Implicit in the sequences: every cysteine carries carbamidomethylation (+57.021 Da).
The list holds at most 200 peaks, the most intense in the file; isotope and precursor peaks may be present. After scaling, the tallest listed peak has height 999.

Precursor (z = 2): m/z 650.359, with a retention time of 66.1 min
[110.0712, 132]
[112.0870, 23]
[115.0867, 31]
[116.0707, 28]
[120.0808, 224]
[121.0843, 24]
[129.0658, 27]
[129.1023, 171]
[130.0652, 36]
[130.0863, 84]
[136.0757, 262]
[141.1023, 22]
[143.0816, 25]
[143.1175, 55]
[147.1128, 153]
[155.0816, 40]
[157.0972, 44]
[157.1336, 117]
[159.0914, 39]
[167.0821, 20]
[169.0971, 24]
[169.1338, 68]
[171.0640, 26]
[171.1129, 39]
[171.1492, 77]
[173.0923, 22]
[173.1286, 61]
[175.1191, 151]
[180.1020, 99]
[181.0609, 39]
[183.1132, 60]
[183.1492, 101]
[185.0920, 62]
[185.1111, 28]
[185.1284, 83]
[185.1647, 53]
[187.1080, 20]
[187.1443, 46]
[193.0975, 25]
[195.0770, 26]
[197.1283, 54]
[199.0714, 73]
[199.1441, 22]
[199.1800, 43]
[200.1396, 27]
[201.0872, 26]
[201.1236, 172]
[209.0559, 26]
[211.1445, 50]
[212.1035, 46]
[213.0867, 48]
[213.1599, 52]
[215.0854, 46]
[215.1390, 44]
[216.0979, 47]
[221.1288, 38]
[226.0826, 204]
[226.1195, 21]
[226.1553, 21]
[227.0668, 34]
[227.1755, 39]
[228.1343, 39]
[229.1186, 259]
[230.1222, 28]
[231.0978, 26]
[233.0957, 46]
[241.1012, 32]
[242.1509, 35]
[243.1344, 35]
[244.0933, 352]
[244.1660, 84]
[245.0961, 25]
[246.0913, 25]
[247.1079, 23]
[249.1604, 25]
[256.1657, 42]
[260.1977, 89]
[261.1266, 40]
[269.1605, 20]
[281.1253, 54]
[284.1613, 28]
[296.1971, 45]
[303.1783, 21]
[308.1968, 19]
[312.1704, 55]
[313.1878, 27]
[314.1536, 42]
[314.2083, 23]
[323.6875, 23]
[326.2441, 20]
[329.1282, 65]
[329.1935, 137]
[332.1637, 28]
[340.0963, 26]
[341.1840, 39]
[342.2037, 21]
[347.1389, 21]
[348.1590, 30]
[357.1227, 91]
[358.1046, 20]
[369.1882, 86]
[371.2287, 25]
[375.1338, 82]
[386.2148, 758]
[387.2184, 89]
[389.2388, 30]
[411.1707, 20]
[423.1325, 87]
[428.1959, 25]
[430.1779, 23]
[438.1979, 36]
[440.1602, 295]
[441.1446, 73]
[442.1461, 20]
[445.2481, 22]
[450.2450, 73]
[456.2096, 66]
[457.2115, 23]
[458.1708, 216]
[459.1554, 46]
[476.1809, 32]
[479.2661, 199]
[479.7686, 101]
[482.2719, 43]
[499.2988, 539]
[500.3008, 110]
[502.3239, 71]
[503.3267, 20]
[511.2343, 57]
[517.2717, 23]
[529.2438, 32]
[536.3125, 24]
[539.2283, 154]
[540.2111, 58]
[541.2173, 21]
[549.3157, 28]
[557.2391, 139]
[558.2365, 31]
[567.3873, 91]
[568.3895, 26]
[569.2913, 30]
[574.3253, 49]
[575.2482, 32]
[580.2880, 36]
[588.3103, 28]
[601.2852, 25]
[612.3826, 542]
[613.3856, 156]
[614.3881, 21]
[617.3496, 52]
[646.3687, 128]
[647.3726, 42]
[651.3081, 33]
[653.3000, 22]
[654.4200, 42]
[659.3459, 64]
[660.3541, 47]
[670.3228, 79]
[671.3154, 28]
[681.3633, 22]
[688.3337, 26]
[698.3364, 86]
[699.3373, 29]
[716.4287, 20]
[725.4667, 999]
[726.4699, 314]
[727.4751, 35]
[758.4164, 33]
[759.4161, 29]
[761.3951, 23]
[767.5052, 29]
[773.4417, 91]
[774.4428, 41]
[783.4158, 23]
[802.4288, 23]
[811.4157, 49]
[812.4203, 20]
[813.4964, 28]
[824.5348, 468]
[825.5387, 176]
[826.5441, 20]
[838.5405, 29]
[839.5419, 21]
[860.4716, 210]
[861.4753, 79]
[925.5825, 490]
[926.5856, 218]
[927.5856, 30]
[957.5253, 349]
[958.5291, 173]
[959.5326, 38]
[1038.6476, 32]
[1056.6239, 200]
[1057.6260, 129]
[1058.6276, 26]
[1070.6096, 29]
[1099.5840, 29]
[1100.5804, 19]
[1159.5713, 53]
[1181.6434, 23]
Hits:
1. ENMTVLLLGPGR, 0.99
Molecular formula: C56H98N16O17S
Intensity explained: 51%
Cleavages seen: 9 of 11
Source protein: Phosphoenolpyruvate synthase (GQ588_12125, A0A857DLT3)
Residues: 736-747
Protein's organism: Dehalobacter restrictus
Observed mass: 1298.703 Da
Fragment annotation: y(7) 725.4667, y(4) 386.2148, y(6) 612.3826, y(5) 499.2988, y(9) 925.5825, y(8) 824.5348, b(2) 244.0933, y(7) 13C 726.4699, y(9) 13C 926.5856, b(4)-H2O 458.1708, b(2)-H2O 226.0826, y(10) 1056.6239, y(8) 13C 825.5387, TV internal 201.1236, y(6) 13C 613.3856, y(1) 175.1191, b(5)-H2O 557.2391, y(3) 329.1935, y(10) 13C 1057.6260, y(5) 13C 500.3008, b(3)-H2O 357.1227, y(4) 13C 387.2184, y(4)-NH3 369.1882, b(3) 375.1338, b(6)-H2O 670.3228, TV-CO internal 173.1286, TV-H2O internal 183.1132, y(3)-NH3 312.1704, LG-CO internal 143.1175, VL-CO internal 185.1647, VL internal 213.1599, a(2) 216.0979, b(4)-NH3 459.1554, MT-H2O internal 215.0854, GPG internal 212.1035, MT internal 233.0957, TVL-H2O internal 296.1971, LL-CO internal 199.1800, y(5)-NH3 482.2719, MTV-H2O internal 314.1536, GP internal 155.0816, LG internal 171.1129, LL internal 227.1755, y(7) 13C2 727.4751, b(2)-NH3 227.0668, b(4) 476.1809, b(5) 575.2482, y(9) 13C2 927.5856, MTV internal 332.1637, b(6) 688.3337, y(10) 13C2 1058.6276, NM internal 246.0913, b(2) 13C 245.0961, immonium R-NH3 112.0870, TVL internal 314.2083, MTVL internal 445.2481, a(3) 347.1389, y(6) 13C2 614.3881, y(8) 13C2 826.5441, b(3)-NH3 358.1046, VLL internal 326.2441

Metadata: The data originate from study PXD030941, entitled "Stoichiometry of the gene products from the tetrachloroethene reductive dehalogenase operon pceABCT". Species: Dehalobacter restrictus. Digestion protease: trypsin. Instrument: Orbitrap Exploris 480 (fragmentation by HCD).